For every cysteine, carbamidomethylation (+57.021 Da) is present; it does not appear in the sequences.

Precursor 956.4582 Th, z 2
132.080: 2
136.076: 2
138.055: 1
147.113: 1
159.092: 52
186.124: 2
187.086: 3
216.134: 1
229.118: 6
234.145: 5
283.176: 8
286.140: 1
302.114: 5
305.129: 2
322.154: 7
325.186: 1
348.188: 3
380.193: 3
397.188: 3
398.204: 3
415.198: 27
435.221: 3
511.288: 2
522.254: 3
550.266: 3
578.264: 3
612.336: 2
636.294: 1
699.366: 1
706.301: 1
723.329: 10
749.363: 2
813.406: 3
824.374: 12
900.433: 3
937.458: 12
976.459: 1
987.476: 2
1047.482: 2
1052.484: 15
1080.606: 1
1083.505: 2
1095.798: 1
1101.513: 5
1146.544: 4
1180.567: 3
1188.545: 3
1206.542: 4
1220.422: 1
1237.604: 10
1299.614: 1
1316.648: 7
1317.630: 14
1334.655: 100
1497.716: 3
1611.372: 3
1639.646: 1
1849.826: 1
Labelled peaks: 147.113 = y1 +K, 234.145 = y2 +S, 348.188 = y3 +N, 435.221 = y4 +S, 522.254 = y5 +S, 636.294 = y6 +N, 723.329 = y7 +S, 824.374 = y8 +T, 937.458 = y9 +L, 1052.484 = y10 +D, 1237.604 = y12 +GK, 1334.655 = y13 +P, 1497.716 = y14 +Y, 749.363 = y14(2+), 229.118 = b2 +ID, 415.198 = b3 +W, 578.264 = b4 +Y, 216.134 = y2-H2O, 706.301 = y7-NH3, 1316.648 = y13-H2O, 1317.630 = y13-NH3, 397.188 = b3-H2O, 550.266 = a4, 186.124 = internal GK, 283.176 = internal PGK, 302.114 = internal DW, 398.204 = internal PGKD, 511.288 = internal PGKDL, 612.336 = internal PGKDLT, 136.076 = immonium Y, 159.092 = immonium W
Proposed sequence: IDWYPGKDLTSNSSNSK
Est. probability: 0.99
Molecular formula: C83H126N22O30; Matched intensity: 83%; Backbone bonds with an ion: 14 of 16; Protein: Set, putative (G4LY72); Protein positions: 153-169; Observed mass: 1910.902 Da

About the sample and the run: The analysed material came from Schistosoma mansoni. Sample conditions: material: esophageal fragment; time: adult, 45 days after mouse infection. Protease used: trypsin.